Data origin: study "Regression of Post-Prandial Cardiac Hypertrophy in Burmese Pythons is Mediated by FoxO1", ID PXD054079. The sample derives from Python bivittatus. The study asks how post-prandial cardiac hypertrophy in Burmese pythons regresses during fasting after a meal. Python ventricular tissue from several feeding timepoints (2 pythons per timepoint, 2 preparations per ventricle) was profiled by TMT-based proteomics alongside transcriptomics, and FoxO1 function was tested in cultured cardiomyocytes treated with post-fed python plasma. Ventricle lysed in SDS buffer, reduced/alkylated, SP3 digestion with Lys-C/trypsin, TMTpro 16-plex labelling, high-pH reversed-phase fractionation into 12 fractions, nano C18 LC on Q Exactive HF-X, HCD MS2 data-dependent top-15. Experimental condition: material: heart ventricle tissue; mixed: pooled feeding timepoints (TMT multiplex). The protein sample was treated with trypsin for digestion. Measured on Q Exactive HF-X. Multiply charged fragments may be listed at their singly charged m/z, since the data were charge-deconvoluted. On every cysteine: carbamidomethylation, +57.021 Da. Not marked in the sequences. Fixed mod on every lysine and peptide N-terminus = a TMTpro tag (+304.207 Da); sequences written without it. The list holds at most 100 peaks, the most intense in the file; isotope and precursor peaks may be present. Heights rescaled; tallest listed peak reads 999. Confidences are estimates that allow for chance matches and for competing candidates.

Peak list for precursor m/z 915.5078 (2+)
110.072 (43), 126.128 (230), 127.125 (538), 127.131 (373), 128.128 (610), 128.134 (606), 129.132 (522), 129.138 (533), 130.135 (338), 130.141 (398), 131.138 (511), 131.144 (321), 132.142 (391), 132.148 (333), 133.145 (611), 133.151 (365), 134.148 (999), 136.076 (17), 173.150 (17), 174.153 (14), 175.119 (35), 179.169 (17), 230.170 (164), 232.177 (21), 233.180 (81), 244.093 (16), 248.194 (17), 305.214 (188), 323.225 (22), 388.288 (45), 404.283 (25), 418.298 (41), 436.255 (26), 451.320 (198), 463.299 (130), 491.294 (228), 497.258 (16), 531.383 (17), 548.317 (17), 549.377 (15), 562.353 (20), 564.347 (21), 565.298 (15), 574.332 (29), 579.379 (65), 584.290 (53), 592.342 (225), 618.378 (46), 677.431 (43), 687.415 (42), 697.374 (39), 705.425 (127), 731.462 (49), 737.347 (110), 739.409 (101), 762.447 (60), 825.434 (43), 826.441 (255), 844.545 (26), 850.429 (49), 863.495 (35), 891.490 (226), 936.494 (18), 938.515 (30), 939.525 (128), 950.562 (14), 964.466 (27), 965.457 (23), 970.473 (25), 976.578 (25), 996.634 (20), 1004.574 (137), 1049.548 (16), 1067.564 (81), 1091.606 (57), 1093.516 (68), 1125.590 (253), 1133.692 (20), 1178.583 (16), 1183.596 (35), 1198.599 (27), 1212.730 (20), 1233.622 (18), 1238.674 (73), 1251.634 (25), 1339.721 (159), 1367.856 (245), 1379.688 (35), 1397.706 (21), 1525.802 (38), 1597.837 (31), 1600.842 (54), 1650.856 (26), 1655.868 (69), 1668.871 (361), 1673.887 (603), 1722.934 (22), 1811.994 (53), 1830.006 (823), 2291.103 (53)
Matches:
1) WTIGEISCQK | 99%
Modified residues: only the fixed ones | Molecular formula: C69[13C]14H134N16[15N]4O23S | Mass error: +0.4 ppm | Share of listed intensity explained: 79% | Bonds covered: 9 of 9 | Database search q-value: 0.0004 | Source protein: Complement component C7 (C7, A0A9F2WL54) | Protein's organism: Python bivittatus
Assignments: [(126.128, "reporter ion"), (127.125, "reporter ion"), (127.131, "reporter ion"), (128.128, "reporter ion"), (128.134, "reporter ion"), (129.132, "reporter ion"), (129.138, "reporter ion"), (130.135, "reporter ion"), (130.141, "reporter ion"), (131.138, "reporter ion"), (131.144, "reporter ion"), (132.142, "reporter ion"), (132.148, "reporter ion"), (133.145, "reporter ion"), (133.151, "reporter ion"), (134.148, "reporter ion"), (305.214, "whole tag"), (451.320, "y1"), (463.299, "a1"), (491.294, "b1"), (562.353, "y2-17"), (564.347, "a2"), (574.332, "b2-18"), (579.379, "y2"), (592.342, "b2"), (677.431, "a3"), (687.415, "b3-18"), (705.425, "b3"), (739.409, "y3"), (762.447, "b4"), (826.441, "y4"), (863.495, "a5"), (891.490, "b5"), (939.525, "y5"), (976.578, "a6"), (1004.574, "b6"), (1091.606, "b7"), (1125.590, "y7"), (1233.622, "b8-18"), (1238.674, "y8"), (1251.634, "b8"), (1339.721, "y9"), (1379.688, "b9"), (1830.006, "parent")]